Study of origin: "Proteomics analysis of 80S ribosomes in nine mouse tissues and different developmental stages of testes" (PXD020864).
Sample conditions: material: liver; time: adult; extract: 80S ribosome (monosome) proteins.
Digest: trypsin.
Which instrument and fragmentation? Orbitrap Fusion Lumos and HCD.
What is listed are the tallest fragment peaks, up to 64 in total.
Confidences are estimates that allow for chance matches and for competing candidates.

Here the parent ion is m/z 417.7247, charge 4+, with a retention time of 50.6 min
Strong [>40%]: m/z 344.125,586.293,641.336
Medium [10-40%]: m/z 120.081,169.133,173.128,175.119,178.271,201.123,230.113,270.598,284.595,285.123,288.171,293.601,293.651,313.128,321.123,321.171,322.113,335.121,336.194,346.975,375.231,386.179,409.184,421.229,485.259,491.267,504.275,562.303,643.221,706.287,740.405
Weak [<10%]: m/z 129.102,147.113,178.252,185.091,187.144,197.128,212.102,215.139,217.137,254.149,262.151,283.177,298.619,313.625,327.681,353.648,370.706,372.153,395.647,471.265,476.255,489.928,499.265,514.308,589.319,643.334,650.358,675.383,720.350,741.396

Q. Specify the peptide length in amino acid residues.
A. Peptide length = 15 residues.

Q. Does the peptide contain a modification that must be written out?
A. None to report.

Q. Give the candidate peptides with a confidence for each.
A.
* SLRNDIGATVHELSR | almost certain, 99%

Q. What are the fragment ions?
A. 173.128 -> a2, 175.119 -> y1, 201.123 -> b2, 212.102 -> int GAT-H2O, 230.113 -> int GAT, 262.151 -> y2, 293.651 -> b5 2+, 321.171 -> y5 2+, 370.706 -> y6 2+, 375.231 -> y3, 386.179 -> int RND, 421.229 -> y7 2+, 471.265 -> b4, 476.255 -> y9-H2O 2+, 485.259 -> y9 2+, 489.928 -> y13 3+, 499.265 -> int LRND, 504.275 -> y4, 586.293 -> b5, 641.336 -> y5, 740.405 -> y6